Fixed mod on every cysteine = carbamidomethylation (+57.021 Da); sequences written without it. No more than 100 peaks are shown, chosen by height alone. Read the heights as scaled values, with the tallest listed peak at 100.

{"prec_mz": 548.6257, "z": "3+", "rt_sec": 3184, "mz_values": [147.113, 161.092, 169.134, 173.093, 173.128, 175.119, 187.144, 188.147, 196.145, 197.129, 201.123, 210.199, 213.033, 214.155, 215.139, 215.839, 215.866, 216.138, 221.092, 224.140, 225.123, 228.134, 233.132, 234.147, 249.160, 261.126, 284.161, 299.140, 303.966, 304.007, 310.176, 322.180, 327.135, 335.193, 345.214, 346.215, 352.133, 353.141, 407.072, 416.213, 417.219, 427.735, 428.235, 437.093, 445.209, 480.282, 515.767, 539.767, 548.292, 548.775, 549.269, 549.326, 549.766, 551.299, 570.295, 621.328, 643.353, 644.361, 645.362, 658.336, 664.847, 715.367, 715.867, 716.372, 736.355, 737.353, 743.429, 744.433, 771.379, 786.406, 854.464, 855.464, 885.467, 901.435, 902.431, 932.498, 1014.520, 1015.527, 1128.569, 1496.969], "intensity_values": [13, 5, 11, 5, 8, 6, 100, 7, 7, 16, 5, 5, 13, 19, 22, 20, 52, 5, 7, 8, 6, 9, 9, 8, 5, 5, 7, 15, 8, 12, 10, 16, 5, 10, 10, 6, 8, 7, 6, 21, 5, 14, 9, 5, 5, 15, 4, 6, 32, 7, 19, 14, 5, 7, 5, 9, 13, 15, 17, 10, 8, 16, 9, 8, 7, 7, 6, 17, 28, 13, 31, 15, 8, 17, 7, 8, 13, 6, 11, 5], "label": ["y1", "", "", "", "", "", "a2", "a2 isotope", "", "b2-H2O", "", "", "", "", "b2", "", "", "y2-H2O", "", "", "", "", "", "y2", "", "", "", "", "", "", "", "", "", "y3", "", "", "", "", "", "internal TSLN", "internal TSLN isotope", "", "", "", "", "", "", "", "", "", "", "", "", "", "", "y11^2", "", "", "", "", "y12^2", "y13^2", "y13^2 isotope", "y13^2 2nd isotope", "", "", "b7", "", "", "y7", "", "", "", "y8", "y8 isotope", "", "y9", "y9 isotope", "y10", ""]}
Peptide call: TITSLNLDSNHITSK
Probability: 99%
Mods: none; Formula: C69H118N20O26; Theoretical neutral mass: 1642.8526 Da; Error: +1.6 ppm; Backbone bonds with an ion: 10 of 14; Measured neutral mass: 1642.855 Da; Order not fixed by the main ion series: T1-I2, S9-I12

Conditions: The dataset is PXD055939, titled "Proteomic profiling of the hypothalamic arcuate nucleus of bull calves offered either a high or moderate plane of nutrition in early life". The sample was prepared from Bos taurus. The proteins were cleaved with trypsin. Instrument = Q Exactive HF; fragmentation = HCD.